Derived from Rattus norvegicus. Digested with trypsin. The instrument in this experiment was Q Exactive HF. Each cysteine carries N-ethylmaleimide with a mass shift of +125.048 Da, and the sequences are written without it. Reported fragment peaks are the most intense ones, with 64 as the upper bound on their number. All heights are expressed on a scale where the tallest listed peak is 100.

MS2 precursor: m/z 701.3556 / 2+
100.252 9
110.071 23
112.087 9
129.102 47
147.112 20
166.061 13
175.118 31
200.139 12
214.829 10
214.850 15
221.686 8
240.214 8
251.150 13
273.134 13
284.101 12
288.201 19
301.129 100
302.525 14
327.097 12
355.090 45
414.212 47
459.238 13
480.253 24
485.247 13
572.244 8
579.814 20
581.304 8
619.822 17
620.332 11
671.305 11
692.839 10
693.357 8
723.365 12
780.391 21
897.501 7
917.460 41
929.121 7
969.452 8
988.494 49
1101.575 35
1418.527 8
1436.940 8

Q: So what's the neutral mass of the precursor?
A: With 1.00728 as the proton mass, (m/z − 1.00728) × 2 = 1400.697 Da.

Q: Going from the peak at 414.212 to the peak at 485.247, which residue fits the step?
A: The residue matching the gap of 71.035 is alanine (A), residue mass 71.037.

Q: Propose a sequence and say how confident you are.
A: YHLAHGKDFASR [99%]

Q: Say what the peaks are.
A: 110.071 [immonium H], 112.087 [immonium R-NH3], 175.118 [y(1)], 251.150 [internal-HL], 273.134 [a(2)], 301.129 [b(2)], 414.212 [b(3)], 459.238 [y(8)^2], 480.253 [y(4)], 485.247 [b(4)], 619.822 [y(11)^2], 692.839 [p-NH3^2], 723.365 [y(6)], 780.391 [y(7)], 917.460 [y(8)], 988.494 [y(9)], 1101.575 [y(10)]

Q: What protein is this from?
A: Dihydrolipoyl dehydrogenase, mitochondrial (Dld, Q6P6R2), residues 98 to 109.

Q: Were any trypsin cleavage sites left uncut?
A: The enzyme failed to cut after K7, giving a count of 1.